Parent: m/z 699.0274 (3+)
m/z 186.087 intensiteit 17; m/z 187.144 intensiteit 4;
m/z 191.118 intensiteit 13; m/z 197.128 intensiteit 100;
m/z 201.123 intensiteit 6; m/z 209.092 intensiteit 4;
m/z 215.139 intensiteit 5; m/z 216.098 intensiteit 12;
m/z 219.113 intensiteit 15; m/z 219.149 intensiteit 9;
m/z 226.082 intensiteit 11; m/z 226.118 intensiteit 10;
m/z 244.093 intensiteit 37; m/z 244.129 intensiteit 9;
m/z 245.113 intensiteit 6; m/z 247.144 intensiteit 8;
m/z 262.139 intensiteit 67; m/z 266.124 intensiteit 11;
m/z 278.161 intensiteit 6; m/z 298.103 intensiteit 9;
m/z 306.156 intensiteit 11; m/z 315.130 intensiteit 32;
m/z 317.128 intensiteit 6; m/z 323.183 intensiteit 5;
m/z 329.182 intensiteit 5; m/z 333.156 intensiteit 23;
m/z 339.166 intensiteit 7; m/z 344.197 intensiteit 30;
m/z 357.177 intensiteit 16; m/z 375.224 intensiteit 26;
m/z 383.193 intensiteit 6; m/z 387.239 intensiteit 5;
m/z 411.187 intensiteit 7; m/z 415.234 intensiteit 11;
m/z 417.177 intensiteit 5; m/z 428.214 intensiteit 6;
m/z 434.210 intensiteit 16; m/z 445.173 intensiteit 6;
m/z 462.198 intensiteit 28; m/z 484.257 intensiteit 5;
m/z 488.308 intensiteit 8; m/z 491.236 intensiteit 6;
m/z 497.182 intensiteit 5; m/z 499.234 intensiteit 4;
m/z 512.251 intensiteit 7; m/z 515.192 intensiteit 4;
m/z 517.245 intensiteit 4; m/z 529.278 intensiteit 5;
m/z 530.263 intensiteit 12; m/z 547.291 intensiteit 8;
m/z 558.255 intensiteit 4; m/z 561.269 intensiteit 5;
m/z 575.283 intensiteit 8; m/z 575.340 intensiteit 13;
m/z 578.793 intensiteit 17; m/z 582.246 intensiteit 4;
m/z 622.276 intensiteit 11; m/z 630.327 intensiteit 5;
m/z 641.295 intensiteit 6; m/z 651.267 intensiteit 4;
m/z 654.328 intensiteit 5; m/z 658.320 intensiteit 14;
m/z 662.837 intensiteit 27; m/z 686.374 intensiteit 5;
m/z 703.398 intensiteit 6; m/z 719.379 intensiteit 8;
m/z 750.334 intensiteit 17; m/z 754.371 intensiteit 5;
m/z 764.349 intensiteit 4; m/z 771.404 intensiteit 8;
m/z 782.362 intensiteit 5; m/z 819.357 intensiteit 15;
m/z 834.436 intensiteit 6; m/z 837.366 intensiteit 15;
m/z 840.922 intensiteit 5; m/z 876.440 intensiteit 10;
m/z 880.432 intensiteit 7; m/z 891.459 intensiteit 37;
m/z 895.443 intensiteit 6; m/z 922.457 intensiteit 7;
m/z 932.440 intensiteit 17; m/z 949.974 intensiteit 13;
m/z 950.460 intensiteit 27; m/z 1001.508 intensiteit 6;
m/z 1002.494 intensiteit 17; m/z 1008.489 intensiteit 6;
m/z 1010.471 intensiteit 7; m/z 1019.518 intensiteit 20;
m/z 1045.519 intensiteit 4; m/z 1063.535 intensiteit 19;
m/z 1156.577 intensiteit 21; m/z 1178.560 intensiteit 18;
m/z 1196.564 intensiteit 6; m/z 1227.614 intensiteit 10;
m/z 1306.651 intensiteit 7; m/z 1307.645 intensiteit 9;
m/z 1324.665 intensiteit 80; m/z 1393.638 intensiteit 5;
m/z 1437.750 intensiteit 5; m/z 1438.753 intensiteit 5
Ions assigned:
* 262.139 = y2
* 375.224 = y3
* 488.308 = y4
* 575.340 = y5
* 703.398 = y6
* 834.436 = y7
* 891.459 = y8
* 1019.518 = y9
* 1156.577 = y10
* 578.793 = y10^2
* 1227.614 = y11
* 1324.665 = y12
* 662.837 = y12^2
* 1437.750 = y13
* 719.379 = y13^2
* 840.922 = y15^2
* 876.440 = y16^2
* 949.974 = y17^2
* 197.128 = b2
* 344.197 = b3
* 415.234 = b4
* 529.278 = b5
* 658.320 = b6
* 771.404 = b7
* 244.129 = y2-18
* 245.113 = y2-17
* 686.374 = y6-17
* 1001.508 = y9-18
* 1002.494 = y9-17
* 1306.651 = y12-18
* 1307.645 = y12-17
* 654.328 = y12-17^2
* 512.251 = b5-17
* 641.295 = b6-17
* 754.371 = b7-17
* 530.263 = b10-17^2
* 387.239 = a4
* 630.327 = a6
* 186.087 = int AN
* 191.118 = int FA-28
* 201.123 = int SL
* 216.098 = int QS
* 219.113 = int FA
* 219.149 = int VF-28
* 226.082 = int NE-18
* 244.093 = int NE
* 247.144 = int VF
* 266.124 = int HQ
* 306.156 = int PAH
* 315.130 = int ANE
* 317.128 = int QGM
* 329.182 = int QSL
* 333.156 = int FAN
* 339.166 = int NEL-18
* 357.177 = int NEL
* 428.214 = int ANEL
* 462.198 = int FANE
* 491.236 = int PAHQG
* 622.276 = int PAHQGM
* 1438.753 = y13 isotope
Interpretation: PVFANELPAHQGMQSLIDK
ID confidence: 99%
Lower-ranked matches: none
Modified residues: none | Calculated mass: 2094.0568 Da | Error: +1.7 ppm | Explained intensity: 74% | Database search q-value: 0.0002 | Species: Chlorobaculum tepidum | Stretches of unproven order: P1-V2, D18-K19

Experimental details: Species sampled: Chlorobaculum tepidum TLS. Sample details: material: whole cell lysate; time: 20 hours post incubation. Protein digestion was performed with trypsin. The technique used to fragment the peptides was HCD.